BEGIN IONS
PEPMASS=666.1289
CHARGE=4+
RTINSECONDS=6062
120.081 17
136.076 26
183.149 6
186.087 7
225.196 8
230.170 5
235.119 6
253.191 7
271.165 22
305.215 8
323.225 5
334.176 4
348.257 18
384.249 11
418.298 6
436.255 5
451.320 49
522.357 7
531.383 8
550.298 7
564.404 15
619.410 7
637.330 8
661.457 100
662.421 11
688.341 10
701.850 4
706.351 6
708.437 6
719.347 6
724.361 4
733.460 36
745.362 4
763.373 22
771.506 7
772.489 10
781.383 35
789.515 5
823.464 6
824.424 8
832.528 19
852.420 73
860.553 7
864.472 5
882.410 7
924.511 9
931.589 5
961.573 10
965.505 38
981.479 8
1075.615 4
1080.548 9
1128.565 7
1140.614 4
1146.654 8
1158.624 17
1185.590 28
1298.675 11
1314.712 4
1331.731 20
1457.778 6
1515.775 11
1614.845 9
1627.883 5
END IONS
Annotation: y1 (451.320), y2 (564.404), y3 (661.457), y4 (789.515), y5 (860.553), y6 (931.589), b1 (436.255), b3 (550.298), b4 (637.330), b5 (724.361), b6 (781.383), b7 (852.420), b8 (965.505), b9 (1128.565), b10 (1185.590), b11 (1298.675), y4-18 (771.506), y4-17 (772.489), b5-18 (706.351), b6-18 (763.373), a7 (824.424), internal LYG (334.176), Imm-F (120.081), Imm-Y (136.076), cleaved tag (305.215)
Peptide: (tmtpro)-MGGSSGALYGLFLTAAAQPLK(tmtpro)
P(correct): 99%
PTMs: a TMTpro tag on the N-terminus and a TMTpro tag on K21
Calculated mass: 2660.4857 Da
Bonds covered: 16 of 20
From protein: Triokinase/FMN cyclase (Tkfc, Q4KLZ6)
Taxon: Rattus norvegicus
Neutral mass: 2660.486 Da

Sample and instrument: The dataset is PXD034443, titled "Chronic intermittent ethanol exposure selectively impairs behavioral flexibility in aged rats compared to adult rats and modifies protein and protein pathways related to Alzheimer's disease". Sample from Rattus norvegicus. Recorded for this sample: material: hippocampus; time: aged (70 weeks old at start); tmt mix: ethanol gavage and water gavage rats; fraction: 1. Proteins were subjected to digestion with trypsin. Analysis was carried out on Q Exactive HF.